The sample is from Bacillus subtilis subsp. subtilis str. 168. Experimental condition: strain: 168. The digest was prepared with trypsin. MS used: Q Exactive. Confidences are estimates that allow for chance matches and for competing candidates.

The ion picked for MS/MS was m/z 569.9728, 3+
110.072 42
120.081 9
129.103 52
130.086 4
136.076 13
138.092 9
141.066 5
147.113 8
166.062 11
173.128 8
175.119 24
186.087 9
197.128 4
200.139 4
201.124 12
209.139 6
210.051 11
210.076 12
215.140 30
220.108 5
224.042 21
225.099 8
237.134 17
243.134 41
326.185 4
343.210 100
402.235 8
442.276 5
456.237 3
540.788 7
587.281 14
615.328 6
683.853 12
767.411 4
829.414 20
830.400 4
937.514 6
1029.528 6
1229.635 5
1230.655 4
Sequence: IEVHSLSIGGKEDPAR (99%)
Modifications: none | Elemental formula: C73H122N22O25 | Matched intensity: 63% | Cleavages seen: 8 of 15 | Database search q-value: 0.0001 | Organism: Bacillus subtilis
Annotation: y1+ at 175.119 | y3+ at 343.210 | y5+ at 587.281 | y8+ at 829.414 | y10+ at 1029.528 | y12+ at 1229.635 | y12++ at 615.328 | y13++ at 683.853 | y13+++ at 456.237 | b2+ at 243.134 | b15++ at 767.411 | y3-NH3+ at 326.185 | a2+ at 215.140 | int SL-CO at 173.128 | int SL at 201.124 | int VH-CO at 209.139 | int HS at 225.099 | int VH at 237.134 | imm(H) at 110.072